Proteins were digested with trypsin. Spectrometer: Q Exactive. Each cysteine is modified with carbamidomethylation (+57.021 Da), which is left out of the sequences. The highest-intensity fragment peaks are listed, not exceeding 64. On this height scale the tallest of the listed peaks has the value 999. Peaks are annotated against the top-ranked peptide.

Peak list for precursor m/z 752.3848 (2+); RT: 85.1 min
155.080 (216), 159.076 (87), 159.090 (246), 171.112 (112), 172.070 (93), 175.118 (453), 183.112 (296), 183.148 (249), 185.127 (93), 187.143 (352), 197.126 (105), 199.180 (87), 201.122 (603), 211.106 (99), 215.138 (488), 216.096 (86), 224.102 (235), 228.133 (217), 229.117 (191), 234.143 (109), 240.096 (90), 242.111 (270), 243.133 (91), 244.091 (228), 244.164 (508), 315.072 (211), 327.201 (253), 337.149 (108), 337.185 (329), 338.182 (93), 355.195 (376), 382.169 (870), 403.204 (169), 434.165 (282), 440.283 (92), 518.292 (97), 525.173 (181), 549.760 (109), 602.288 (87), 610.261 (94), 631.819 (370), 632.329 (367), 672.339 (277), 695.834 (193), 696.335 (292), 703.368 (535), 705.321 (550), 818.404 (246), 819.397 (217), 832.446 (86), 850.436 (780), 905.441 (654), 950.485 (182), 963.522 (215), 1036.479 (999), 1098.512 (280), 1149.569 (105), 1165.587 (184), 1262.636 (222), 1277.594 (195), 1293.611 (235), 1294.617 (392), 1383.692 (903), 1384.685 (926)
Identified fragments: y1 +R 175.118 | y5 403.204 | y8 +SNT 705.321 | y9 +L 818.404 | y10 +S 905.441 | y11 +M 1036.479 | y12 +I 1149.569 | y14 +GS 1293.611 | y15^2 +P 695.834 | b4 355.195 | b4-H2O 337.185 | a2 183.148 | a4 327.201 | int. GGG 172.070 | int. TGG 216.096 | int. PGS-H2O 224.102 | int. PGS 242.111 | y15^2 isotope 696.335
Possible peptides:
  LPGSIMSLSNTGGGGR [99%]
Mods: none
Theoretical neutral mass: 1502.7511 Da
Precursor mass error: +2.6 ppm
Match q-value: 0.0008
Observed mass: 1502.755 Da
Order not fixed by the main ion series: G3-S4, S9-T11